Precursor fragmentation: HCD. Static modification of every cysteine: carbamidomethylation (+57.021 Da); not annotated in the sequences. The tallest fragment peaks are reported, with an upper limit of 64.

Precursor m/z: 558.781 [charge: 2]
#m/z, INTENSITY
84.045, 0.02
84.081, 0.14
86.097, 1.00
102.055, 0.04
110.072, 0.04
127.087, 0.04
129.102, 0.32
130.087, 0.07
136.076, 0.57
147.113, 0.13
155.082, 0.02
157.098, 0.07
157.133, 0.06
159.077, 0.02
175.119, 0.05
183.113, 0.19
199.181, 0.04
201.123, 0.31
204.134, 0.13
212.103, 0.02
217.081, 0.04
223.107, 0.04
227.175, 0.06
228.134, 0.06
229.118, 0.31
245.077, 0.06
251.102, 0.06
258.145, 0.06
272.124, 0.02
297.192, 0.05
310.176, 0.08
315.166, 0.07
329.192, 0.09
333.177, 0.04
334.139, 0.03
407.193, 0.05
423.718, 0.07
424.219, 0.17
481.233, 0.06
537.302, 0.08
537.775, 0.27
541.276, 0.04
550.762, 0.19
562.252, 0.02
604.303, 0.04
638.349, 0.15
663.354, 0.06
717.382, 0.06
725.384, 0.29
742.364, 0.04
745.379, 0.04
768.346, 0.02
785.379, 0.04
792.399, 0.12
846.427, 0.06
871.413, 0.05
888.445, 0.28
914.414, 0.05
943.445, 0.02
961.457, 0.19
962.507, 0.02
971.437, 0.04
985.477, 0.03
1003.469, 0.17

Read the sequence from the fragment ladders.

The precursor m/z of 558.781 at charge 2+ translates to a neutral mass of 1115.547 Da.

y series from the C-terminal end, starting value H2O + H+ (19.018):
y1 147.113: +128.095 = K
y2 310.176: +163.063 = Y
y3 424.219: +114.043 = N
y4 537.302: +113.083 = L/I
y5 638.349: +101.047 = T
y6 725.384: +87.035 = S
y7 888.445: +163.061 = Y
y8 1003.469: +115.024 = maybe D
Going from the last y ion to the whole peptide (MH+): 113.09 = L/I

These steps get as far as L<115.024>YSTLNYK, leaving the gaps open. L is written for L/I.

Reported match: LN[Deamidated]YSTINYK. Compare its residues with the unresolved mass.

115.024: N[Deamidated], 115.027 by calculation
Calculated mass 1115.550 Da; observed 1115.547 Da.

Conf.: very high
Labelled peaks: {"L/I immonium": 86.097, "Y immonium": 136.076, "y(1)-H2O+": 129.102, "a(2)+": 201.123, "b(2)+": 229.118, "y(6)+": 725.384, "y(7)+": 888.445, "y(8)+": 1003.469, "y(3)+": 424.219, "y(5)+": 638.349, "K-NH3 immonium": 84.081, "y(1)+": 147.113, "y(4)+": 537.302, "y(2)+": 310.176, "y(1)-NH3+": 130.087, "int. IN": 228.134, "int. YS": 251.102, "y(3)-NH3+": 407.193, "y(7)-NH3+": 871.413, "int. YS-CO": 223.107, "b(5)-H2O+": 562.252}